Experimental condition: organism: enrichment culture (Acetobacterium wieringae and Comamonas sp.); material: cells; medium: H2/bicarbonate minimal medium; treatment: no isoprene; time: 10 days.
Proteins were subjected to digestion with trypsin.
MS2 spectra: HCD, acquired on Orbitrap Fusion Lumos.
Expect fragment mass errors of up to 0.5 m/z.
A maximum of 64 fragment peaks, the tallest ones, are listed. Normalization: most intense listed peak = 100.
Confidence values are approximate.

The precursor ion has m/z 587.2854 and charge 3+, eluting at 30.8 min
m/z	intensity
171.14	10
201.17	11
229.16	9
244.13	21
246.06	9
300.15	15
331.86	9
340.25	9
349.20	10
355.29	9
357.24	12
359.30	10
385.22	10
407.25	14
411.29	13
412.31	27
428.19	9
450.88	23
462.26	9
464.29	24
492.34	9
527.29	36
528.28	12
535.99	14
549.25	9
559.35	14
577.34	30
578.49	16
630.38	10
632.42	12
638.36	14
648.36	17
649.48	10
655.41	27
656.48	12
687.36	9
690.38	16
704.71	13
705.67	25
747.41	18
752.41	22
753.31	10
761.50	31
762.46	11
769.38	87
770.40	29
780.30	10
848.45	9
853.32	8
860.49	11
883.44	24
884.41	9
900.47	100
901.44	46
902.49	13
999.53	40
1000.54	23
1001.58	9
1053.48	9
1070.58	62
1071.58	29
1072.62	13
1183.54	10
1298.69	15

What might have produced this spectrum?
LGYQDIAVMNQDGHAK
Reliability: very strong, 99%
Runners-up: n/a

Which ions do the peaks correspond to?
{"900.47": "y8+", "769.38": "y7+", "1070.58": "y10+", "901.44": "y8+ 13C", "999.53": "y9+", "527.29": "y5+", "761.50": "b7+", "577.34": "b5+", "1071.58": "y10+ 13C", "770.40": "y7+ 13C", "655.41": "y6+", "412.31": "y4+", "883.44": "y8-NH3+", "450.88": "y8++", "1000.54": "y9+ 13C", "752.41": "y7-NH3+", "690.38": "b6+", "1298.69": "y12+", "535.99": "y10++", "638.36": "y6-NH3+", "559.35": "b5-H2O+", "528.28": "y5+ 13C", "656.48": "y6+ 13C", "860.49": "b8+", "201.17": "y2-NH3+", "762.46": "b7+ 13C", "171.14": "b2+", "753.31": "y7-NH3+ 13C", "385.22": "y7++", "1183.54": "y11+", "462.26": "b4+", "884.41": "y8-NH3+ 13C", "355.29": "y3+"}

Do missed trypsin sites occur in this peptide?
None present.

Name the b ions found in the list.
b2, b4, b5, b6, b7 and b8.

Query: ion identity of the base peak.
What appears at m/z 900.47 is y8+, namely the last 8 residues (MNQDGHAK), charge 1+.

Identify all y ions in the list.
y3, y4, y5, y6, y7, y8, y9, y10, y11 and y12.